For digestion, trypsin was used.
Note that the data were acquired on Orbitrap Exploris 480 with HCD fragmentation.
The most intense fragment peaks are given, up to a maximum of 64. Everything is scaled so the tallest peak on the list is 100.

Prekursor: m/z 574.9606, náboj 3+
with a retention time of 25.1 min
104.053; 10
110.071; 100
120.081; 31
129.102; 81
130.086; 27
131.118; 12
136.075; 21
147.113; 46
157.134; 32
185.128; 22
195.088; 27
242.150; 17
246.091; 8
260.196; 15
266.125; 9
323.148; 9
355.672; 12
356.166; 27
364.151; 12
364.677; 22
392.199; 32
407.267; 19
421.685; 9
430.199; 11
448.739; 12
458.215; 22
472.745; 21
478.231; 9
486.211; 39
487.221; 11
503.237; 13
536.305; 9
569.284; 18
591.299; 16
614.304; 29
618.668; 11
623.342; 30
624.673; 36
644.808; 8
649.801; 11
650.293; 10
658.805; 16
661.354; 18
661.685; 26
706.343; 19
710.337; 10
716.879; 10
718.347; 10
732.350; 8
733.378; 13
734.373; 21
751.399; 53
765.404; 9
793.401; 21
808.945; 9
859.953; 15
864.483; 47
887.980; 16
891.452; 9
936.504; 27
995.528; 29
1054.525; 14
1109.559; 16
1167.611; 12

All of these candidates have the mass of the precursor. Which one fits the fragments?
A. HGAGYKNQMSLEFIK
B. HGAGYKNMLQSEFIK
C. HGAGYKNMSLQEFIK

Choice B (HGAGYKNMLQSEFIK). Matched ions (b and y): 15 for A, 19 for B and 17 for C.

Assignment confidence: firm
Peaks accounted for: {"Imm-M": 104.053, "Imm-H": 110.071, "Imm-F": 120.081, "y1-H2O": 129.102, "y1-NH3": 130.086, "Imm-Y": 136.075, "y1": 147.113, "b2": 195.088, "internal-LQ": 242.150, "internal-NM": 246.091, "y2": 260.196, "b3": 266.125, "b4": 323.148, "b7-H2O^2": 355.672, "b7-NH3^2": 356.166, "internal-SEF": 364.151, "b7^2": 364.677, "y3": 407.267, "b8-NH3^2": 421.685, "b8^2": 430.199, "a5": 458.215, "b9-NH3^2": 478.231, "b5": 486.211, "y4": 536.305, "precursor-NH3^3": 569.284, "b6": 614.304, "y5": 623.342, "b12-H2O^2": 649.801, "b12-NH3^2": 650.293, "b12^2": 658.805, "b7-H2O": 710.337, "b13^2": 732.350, "y6-H2O": 733.378, "y6-NH3": 734.373, "y6": 751.399, "y14^2": 793.401, "y7": 864.483, "y8": 995.528, "y9": 1109.559}